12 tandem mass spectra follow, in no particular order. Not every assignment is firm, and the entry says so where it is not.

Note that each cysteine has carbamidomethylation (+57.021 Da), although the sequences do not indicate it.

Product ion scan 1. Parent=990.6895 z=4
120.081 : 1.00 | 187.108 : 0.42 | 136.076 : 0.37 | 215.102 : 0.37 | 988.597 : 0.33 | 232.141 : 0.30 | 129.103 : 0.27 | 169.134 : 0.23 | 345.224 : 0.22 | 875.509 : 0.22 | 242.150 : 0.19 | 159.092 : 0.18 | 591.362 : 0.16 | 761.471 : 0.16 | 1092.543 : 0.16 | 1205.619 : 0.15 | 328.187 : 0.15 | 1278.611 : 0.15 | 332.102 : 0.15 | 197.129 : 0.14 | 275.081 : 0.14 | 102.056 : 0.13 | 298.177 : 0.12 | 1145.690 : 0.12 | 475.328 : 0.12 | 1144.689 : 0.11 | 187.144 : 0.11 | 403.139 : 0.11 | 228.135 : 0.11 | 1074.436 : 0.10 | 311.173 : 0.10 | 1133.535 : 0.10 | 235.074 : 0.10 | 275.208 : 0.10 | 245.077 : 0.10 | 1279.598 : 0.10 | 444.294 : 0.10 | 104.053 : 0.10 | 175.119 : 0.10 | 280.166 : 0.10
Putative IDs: {"DVLQEEDNMEDFLNPVTETMEEAWCDEAAASLKK selected as M+2": "tentative", "DVLQEEDNMEDFLN(+0.98)PVTETMEEAWCDEAAASLKK selected as M+1": "speculative"}
Either deamidation, or the instrument picked a heavier isotope.
Labelled peaks for the leading candidate:
275.21: y2
475.33: y4
1092.54: y10
1278.61: y11
1133.54: y20++
215.10: b2
328.19: b3
1074.44: b9
129.10: y1-H2O
187.11: a2
280.17: int. PVT-H2O
298.18: int. PVT
311.17: int. NPV
102.06: imm. E
104.05: imm. M
120.08: imm. F
159.09: imm. W

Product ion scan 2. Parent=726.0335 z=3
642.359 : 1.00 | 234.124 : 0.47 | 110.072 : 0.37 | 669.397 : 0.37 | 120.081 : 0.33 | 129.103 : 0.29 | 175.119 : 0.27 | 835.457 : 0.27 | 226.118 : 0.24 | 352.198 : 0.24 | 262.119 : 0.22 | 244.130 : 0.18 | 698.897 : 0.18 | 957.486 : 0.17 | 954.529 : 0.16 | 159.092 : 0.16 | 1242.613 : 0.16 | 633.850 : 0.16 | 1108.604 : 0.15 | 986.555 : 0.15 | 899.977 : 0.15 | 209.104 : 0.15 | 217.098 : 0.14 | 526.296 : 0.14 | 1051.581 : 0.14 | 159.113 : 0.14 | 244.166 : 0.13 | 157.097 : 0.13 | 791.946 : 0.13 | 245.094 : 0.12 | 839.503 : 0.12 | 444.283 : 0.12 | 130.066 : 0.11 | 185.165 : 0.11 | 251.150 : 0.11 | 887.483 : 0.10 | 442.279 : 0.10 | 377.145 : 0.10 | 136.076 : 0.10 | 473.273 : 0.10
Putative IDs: {"NFDESWIPSHHLNRPVAR selected as M+1": "good"}
Labelled peaks:
175.12: y1
442.28: y4
642.36: y11++
698.90: y12++
791.95: y13++
835.46: y14++
899.98: y15++
957.49: y16++
262.12: b2
377.15: b3
473.27: y8-NH3++
633.85: y11-NH3++
245.09: b2-NH3
234.12: a2
251.15: int. HL
110.07: imm. H
120.08: imm. F
159.09: imm. W

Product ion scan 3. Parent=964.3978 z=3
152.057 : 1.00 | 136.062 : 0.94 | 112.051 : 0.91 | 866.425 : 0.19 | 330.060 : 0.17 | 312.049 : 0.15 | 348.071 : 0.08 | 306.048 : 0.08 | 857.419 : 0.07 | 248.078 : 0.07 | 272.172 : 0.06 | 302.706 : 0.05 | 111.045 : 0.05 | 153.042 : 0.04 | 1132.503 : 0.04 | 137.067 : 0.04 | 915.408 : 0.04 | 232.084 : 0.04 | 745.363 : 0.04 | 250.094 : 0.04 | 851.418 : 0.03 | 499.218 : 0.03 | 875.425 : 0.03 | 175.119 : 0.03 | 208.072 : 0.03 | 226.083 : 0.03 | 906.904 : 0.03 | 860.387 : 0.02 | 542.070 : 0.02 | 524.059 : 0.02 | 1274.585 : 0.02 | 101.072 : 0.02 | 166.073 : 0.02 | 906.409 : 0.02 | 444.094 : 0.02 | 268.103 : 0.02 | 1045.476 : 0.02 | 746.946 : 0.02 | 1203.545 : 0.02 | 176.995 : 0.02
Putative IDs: {"QTSQAAAS(+79.97)NPTS(+79.97)PSQAASGQDGNNSTPR selected as M+1": "speculative", "QTS(+79.97)QAAASNPTS(+79.97)PSQAASGQDGNNSTPR selected as M+1": "speculative", "QT(+79.97)SQAAASNPTS(+79.97)PSQAASGQDGNNSTPR selected as M+1": "speculative", "QTSQAAAS(+79.97)NPTSPS(+79.97)QAASGQDGNNSTPR selected as M+1": "speculative"}
The site of the modification is ambiguous.
Labelled peaks for the leading candidate:
175.12: y1
272.17: y2
745.36: y7
860.39: y8
1045.48: y10
1132.50: y11
1203.55: y12
1274.59: y13
499.22: b5-NH3
101.07: a1

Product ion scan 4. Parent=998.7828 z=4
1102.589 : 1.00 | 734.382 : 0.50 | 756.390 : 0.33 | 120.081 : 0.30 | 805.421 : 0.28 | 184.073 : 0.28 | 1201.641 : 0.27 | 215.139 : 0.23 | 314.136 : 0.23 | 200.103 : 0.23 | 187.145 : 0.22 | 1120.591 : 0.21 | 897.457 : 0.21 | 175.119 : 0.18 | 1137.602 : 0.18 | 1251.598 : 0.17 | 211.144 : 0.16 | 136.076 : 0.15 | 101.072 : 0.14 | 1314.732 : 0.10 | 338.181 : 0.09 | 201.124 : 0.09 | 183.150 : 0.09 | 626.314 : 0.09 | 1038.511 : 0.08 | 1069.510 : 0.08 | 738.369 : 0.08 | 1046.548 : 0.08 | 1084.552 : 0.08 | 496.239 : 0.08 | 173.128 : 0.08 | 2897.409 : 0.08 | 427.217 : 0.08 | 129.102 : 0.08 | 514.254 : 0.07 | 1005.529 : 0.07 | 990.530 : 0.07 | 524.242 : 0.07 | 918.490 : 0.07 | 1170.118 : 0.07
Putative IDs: {"TLLDQGQPTDISIAQAVFGLIQN(+0.98)DHLVPSIAPIGEYR selected as M+1": "tentative", "TLLDQGQPTDISIAQAVFGLIQNDHLVPSIAPIGEYR selected as M+2": "speculative", "TLLDQGQPTDISIAQAVFGLIQ(+0.98)NDHLVPSIAPIGEYR selected as M+1": "speculative"}
Either deamidation, or the instrument picked a heavier isotope.
Labelled peaks for the leading candidate:
175.12: y1
338.18: y2
524.24: y4
734.38: y6
805.42: y7
918.49: y8
1005.53: y9
1102.59: y10
1201.64: y11
1314.73: y12
1120.59: y20++
1170.12: y21++
215.14: b2
756.39: b7
1069.51: b10
738.37: b7-H2O
1251.60: b12-H2O
187.15: a2
173.13: int. IS-CO
183.15: int. PI-CO
200.10: int. AQ
201.12: int. IS
211.14: int. PI
314.14: int. PTD
427.22: int. PTDI
101.07: imm. Q
120.08: imm. F
136.08: imm. Y

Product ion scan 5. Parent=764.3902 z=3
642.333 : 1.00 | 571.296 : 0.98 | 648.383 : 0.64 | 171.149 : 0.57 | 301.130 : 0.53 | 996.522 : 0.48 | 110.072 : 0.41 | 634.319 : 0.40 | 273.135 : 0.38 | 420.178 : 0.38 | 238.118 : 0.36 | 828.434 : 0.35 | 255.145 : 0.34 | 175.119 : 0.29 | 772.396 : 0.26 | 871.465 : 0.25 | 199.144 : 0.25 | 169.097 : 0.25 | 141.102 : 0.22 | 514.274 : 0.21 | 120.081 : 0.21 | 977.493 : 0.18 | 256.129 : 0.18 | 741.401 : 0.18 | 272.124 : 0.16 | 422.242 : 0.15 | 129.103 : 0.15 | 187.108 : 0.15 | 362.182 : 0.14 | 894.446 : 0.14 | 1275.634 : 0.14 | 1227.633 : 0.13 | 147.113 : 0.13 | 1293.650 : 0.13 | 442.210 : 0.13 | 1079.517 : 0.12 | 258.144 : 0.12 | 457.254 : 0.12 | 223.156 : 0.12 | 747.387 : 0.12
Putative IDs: {"VVAENNLSHDLTPASVAGGGGAPR selected as M+2": "good"}
Labelled peaks:
175.12: y1
457.25: y5
514.27: y6
571.30: y7
642.33: y8
741.40: y9
828.43: y10
996.52: y12
199.14: b2
1079.52: b10
1293.65: b12
255.15: y2-NH3
1275.63: b12-H2O
171.15: a2
141.10: int. PA-CO
169.10: int. PA
187.11: int. SV
238.12: int. PAS-H2O
256.13: int. PAS
258.14: int. ASV
110.07: imm. H

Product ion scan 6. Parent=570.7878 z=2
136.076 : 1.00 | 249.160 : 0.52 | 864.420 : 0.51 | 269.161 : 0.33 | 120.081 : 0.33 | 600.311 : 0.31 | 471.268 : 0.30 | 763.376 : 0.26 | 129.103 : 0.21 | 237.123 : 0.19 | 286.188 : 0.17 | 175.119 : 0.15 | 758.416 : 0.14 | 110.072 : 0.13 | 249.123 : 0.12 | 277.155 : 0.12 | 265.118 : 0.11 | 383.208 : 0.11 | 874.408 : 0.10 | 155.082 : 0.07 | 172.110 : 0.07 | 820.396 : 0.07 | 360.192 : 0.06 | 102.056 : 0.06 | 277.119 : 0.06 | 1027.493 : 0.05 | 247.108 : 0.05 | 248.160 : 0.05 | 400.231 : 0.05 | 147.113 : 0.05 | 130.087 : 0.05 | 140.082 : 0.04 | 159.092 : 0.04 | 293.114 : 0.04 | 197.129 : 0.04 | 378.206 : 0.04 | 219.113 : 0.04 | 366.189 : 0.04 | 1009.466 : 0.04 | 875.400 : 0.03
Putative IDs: {"LYTYEANPR(+14.02)": "fair"}
Labelled peaks:
286.19: y2
400.23: y3
471.27: y4
600.31: y5
763.38: y6
864.42: y7
1027.49: y8
277.16: b2
378.21: b3
172.11: y1-NH3
269.16: y2-NH3
383.21: y3-NH3
1009.47: y8-H2O
360.19: b3-H2O
249.16: a2
237.12: int. YT-CO
247.11: int. YT-H2O
265.12: int. YT
293.11: int. YE
102.06: imm. E
136.08: imm. Y

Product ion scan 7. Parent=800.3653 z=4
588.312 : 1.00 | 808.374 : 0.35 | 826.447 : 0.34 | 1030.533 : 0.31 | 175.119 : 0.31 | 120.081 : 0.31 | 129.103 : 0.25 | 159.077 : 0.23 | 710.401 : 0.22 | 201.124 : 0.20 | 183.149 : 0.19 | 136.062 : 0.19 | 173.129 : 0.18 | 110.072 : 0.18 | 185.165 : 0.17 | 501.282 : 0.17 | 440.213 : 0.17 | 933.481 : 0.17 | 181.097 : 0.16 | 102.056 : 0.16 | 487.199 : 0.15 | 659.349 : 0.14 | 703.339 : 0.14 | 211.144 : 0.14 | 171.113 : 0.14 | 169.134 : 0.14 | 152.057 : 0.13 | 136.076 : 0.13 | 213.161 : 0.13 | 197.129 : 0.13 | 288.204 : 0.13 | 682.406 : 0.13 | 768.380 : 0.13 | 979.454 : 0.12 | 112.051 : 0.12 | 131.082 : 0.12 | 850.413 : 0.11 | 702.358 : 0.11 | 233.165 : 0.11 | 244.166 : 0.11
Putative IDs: {"IFPPAS(+79.97)PVTENDADHDSYLSAETASGTPAR selected as M+2": "speculative", "IFPPASPVTENDADHDSYLS(+79.97)AETASGTPAR selected as M+2": "speculative", "IFPPASPVTENDADHDS(+79.97)YLSAETASGTPAR selected as M+2": "speculative", "IFPPASPVTENDADHDSY(+79.97)LSAETASGTPAR selected as M+2": "speculative"}
The site of the modification is ambiguous.
Labelled peaks for the leading candidate:
175.12: y1
501.28: y5
588.31: y6
659.35: y7
233.17: a2
102.06: imm. E
110.07: imm. H
120.08: imm. F
136.08: imm. Y

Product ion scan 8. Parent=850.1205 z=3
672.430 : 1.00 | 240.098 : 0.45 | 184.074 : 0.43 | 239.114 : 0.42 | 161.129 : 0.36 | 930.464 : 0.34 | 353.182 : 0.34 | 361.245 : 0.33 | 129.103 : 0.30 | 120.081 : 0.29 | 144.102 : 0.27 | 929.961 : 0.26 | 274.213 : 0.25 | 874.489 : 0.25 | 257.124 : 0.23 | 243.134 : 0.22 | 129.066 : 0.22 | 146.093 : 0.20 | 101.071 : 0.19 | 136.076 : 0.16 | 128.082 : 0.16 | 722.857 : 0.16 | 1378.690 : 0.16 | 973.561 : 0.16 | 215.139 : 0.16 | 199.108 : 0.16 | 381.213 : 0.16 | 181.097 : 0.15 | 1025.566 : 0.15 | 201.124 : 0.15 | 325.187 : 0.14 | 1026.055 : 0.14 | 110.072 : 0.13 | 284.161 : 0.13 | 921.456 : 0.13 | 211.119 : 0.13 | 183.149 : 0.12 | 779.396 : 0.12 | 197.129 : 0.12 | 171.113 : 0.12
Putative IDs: unidentified

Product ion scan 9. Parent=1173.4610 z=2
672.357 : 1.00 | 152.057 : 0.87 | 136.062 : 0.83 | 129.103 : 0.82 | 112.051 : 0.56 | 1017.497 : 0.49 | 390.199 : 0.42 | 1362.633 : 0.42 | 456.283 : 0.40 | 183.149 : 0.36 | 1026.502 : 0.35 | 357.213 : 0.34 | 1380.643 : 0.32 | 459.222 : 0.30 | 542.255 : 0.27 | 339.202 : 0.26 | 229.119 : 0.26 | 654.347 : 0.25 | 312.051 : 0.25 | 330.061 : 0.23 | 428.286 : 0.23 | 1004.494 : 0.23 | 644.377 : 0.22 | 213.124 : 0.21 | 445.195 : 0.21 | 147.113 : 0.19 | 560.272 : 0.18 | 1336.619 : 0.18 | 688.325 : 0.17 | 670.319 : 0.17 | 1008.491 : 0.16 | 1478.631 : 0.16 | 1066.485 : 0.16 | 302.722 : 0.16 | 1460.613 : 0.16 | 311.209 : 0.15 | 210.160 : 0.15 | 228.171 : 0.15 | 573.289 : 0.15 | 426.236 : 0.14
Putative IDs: {"KVEVSEPLS(+79.97)GSES(+79.97)AGATS(+79.97)GGEK": "speculative", "KVEVSEPLSGS(+79.97)ES(+79.97)AGATS(+79.97)GGEK": "speculative", "KVEVSEPLS(+79.97)GS(+79.97)ESAGATS(+79.97)GGEK": "speculative"}
The site of the modification is ambiguous.
Labelled peaks for the leading candidate:
147.11: y1
390.20: y4
228.17: b2
357.21: b3
456.28: b4
672.36: b6
129.10: y1-H2O
459.22: y5-H3PO4
560.27: y6-H3PO4
688.33: y8-H3PO4
210.16: b2-H2O
339.20: b3-H2O
654.35: b6-H2O
428.29: a4
445.20: int. EVSE

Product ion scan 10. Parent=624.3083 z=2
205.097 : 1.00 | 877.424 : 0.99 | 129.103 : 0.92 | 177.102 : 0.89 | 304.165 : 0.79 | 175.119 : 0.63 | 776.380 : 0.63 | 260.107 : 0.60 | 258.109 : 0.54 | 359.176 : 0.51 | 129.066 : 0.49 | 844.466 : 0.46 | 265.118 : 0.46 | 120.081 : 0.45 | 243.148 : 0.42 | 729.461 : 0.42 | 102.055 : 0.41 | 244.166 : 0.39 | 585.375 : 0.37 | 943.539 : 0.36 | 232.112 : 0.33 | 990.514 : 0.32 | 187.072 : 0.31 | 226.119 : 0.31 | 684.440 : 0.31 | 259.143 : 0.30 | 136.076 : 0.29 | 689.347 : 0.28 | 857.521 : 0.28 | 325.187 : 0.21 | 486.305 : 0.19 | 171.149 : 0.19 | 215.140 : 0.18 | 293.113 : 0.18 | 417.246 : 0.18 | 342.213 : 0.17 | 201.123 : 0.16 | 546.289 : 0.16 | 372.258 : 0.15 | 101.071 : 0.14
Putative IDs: {"AGELTSE(+14.02)ELER": "good"}
Labelled peaks:
175.12: y1
304.17: y2
417.25: y3
546.29: y4
689.35: y5
776.38: y6
877.42: y7
990.51: y8
129.07: b2
258.11: b3
101.07: a2
102.06: imm. E

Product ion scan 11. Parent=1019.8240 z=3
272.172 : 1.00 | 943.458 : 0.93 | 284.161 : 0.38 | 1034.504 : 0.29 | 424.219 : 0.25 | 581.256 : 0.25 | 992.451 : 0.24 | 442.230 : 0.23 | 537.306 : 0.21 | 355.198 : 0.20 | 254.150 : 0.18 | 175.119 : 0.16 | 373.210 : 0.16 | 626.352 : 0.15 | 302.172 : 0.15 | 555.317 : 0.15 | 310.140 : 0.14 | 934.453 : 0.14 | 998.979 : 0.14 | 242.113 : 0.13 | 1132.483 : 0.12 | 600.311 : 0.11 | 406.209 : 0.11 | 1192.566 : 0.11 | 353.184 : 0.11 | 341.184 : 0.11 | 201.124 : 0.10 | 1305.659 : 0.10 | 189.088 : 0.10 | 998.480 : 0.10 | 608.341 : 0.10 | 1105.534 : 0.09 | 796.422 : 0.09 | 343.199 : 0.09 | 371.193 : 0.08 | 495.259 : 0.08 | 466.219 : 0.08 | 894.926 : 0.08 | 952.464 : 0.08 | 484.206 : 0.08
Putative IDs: {"TSIASIASTIQPPDGVDLSAPAHETTGS(+79.97)PR selected as M+1": "fair", "TSIASIASTIQPPDGVDLSAPAHET(+79.97)TGSPR selected as M+1": "speculative", "TSIASIASTIQPPDGVDLSAPAHETT(+79.97)GSPR selected as M+1": "speculative"}
The site of the modification is ambiguous.
Labelled peaks for the leading candidate:
175.12: y1
272.17: y2
1132.48: y10
992.45: y19++
189.09: b2
302.17: b3
373.21: b4
600.31: y6-H3PO4
1034.50: y10-H3PO4
1105.53: y11-H3PO4
1192.57: y12-H3PO4
1305.66: y13-H3PO4
894.93: y18-H3PO4++
943.46: y19-H3PO4++
284.16: b3-H2O
355.20: b4-H2O
442.23: b5-H2O
555.32: b6-H2O
626.35: b7-H2O
201.12: int. SI
310.14: int. PPD
343.20: int. TIQ
484.21: int. PDGVD
581.26: int. PPDGVD

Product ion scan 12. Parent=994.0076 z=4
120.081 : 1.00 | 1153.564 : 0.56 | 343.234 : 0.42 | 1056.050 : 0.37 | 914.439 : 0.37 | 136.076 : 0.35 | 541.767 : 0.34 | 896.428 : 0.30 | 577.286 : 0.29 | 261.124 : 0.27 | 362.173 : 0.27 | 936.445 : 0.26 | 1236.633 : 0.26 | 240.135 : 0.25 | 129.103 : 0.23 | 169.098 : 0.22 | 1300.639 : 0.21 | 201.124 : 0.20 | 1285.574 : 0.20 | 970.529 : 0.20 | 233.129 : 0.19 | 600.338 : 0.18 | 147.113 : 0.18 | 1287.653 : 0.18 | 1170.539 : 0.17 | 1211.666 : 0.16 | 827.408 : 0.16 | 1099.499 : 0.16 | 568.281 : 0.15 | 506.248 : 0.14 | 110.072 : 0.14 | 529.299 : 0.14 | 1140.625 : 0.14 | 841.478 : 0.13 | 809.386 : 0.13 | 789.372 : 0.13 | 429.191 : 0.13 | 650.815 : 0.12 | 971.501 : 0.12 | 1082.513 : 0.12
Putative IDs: {"GFSHPTTVSPAAFVTPYTPLTSDEKEAAVEIQAGEPVK selected as M+1": "good"}
Labelled peaks:
147.11: y1
343.23: y3
529.30: y5
600.34: y6
841.48: y8
970.53: y9
1140.63: y11
1211.67: y12
1056.05: y20++
1236.63: y23++
429.19: b4
827.41: b8
914.44: b9
506.25: b10++
541.77: b11++
1153.56: b12
577.29: b12++
1300.64: b13
650.82: b13++
129.10: y1-H2O
809.39: b8-H2O
896.43: b9-H2O
568.28: b12-H2O++
169.10: int. PA
201.12: int. TV
233.13: int. PY-CO
240.14: int. PAA
261.12: int. PY
362.17: int. TPY
110.07: imm. H
120.08: imm. F
136.08: imm. Y

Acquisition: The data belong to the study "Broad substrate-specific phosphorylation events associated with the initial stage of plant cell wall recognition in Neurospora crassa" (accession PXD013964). Sample origin: Neurospora crassa. Enzymatic digestion was performed using trypsin. The data come from Q Exactive.